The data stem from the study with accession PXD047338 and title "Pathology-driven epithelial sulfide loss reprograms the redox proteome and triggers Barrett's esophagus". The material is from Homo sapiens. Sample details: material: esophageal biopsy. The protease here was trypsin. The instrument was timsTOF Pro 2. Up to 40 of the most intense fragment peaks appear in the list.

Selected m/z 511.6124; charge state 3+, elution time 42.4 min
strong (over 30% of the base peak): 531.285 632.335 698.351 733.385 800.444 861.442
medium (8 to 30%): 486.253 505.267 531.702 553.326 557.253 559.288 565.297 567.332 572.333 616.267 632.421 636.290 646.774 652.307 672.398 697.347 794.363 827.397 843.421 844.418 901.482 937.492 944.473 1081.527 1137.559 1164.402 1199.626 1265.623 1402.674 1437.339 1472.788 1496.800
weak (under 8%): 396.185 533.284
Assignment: LKN(deam)TLTQTTENLR
Confidence in the match: 0.85
Modified residues: deamidation on N3 | Precursor error: -3.4 ppm | Share of listed intensity explained: 52% | Bonds covered: 4 of 12 | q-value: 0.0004 | Stretches of unproven order: L1-T6, E10-R13
Peak annotations:
531.285	y4
553.326	b5-H2O
632.335	y5
672.398	b6
733.385	y6
800.444	b7
843.421	y7-H2O
844.418	y7-NH3
861.442	y7
901.482	b8
944.473	y8-H2O